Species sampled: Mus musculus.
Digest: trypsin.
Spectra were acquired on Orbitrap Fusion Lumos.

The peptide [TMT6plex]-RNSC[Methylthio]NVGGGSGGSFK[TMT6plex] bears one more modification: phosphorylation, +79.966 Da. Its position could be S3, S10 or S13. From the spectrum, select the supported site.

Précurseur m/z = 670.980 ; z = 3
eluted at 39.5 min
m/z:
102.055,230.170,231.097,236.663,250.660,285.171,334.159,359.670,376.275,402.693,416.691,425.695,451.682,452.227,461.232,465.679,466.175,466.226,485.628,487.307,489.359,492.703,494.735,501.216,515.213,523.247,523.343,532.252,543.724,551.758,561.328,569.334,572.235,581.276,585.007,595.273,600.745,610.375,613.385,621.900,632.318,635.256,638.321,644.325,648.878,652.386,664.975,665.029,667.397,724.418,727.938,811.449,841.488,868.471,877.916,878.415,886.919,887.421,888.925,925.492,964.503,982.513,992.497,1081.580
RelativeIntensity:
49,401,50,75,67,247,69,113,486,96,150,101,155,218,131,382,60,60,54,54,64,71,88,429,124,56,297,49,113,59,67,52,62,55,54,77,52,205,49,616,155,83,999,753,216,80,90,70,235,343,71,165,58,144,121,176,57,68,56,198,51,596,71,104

S3 fits b5++ at 465.679, y8 at 925.492 and y9 at 982.513; the alternative, S10, fails to. There is a fit between b5++ at 465.679, y5 at 724.418 and y9 at 982.513 and S3, and none between b5++ at 465.679, y5 at 724.418 and y9 at 982.513 and S13. S3 is the site: [TMT6plex]-RNS[Phospho]C[Methylthio]NVGGGSGGSFK[TMT6plex].

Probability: 0.99
Annotated peaks: 376.28: y1 | 523.34: y2 | 610.38: y3 | 667.40: y4 | 724.42: y5 | 811.45: y6 | 868.47: y7 | 925.49: y8 | 982.51: y9 | 1081.58: y10 | 250.66: b2++ | 334.16: b3++ | 465.68: b5++ | 515.21: b6++ | 543.72: b7++ | 572.24: b8++ | 600.75: b9++ | 964.50: y9-H2O | 569.33: b3-H3PO4 | 285.17: b3-H3PO4++ | 359.67: b4-H3PO4++ | 416.69: b5-H3PO4++ | 466.23: b6-H3PO4++ | 494.74: b7-H3PO4++ | 523.25: b8-H3PO4++ | 551.76: b9-H3PO4++ | 595.27: b10-H3PO4++ | 635.26: b10-H2O++ | 638.32: parent-H3PO4+++ | 664.98: parent-H2O+++ | 230.17: intact tag